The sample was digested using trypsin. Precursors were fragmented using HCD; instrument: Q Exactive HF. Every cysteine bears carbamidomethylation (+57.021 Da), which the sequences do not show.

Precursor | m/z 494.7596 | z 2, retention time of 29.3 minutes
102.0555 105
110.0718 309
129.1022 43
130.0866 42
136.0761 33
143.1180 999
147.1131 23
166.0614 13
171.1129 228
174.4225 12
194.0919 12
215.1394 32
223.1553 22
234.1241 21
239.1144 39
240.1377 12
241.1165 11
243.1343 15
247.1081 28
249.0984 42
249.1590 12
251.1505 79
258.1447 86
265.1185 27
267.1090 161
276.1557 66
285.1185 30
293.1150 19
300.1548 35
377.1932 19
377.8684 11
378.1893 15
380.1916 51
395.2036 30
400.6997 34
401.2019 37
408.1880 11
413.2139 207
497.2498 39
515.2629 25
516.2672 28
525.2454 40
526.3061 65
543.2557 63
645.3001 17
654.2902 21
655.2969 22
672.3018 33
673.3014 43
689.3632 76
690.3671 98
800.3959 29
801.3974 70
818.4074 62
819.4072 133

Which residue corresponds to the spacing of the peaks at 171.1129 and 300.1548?
Peak-to-peak difference 129.0419; matches glutamate (E), residue mass 129.0426.

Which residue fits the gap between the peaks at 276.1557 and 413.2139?
The gap is 137.0582, which matches histidine (H), residue mass 137.0589.

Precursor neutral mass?
That works out to 987.505 Da: (m/z − 1.00728) × 2.

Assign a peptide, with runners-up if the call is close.
GLEYLHEK, 0.99

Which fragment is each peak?
imm E (102.06), imm H (110.07), y1-H2O (129.10), y1-NH3 (130.09), imm Y (136.08), a2 (143.12), y1 (147.11), b2 (171.11), int LE-CO (215.14), int LH-CO (223.16), int HE-CO (239.11), int LE (243.13), int HE-H2O (249.10), int LH (251.15), y2-H2O (258.14), int EY-CO (265.12), int HE (267.11), y2 (276.16), int EY (293.12), b3 (300.15), int LHE (380.19), y3-H2O (395.20), y6-H2O^2 (400.70), y3 (413.21), int EYLH (543.26), y5 (689.36), y6-H2O (800.40), y6 (818.41)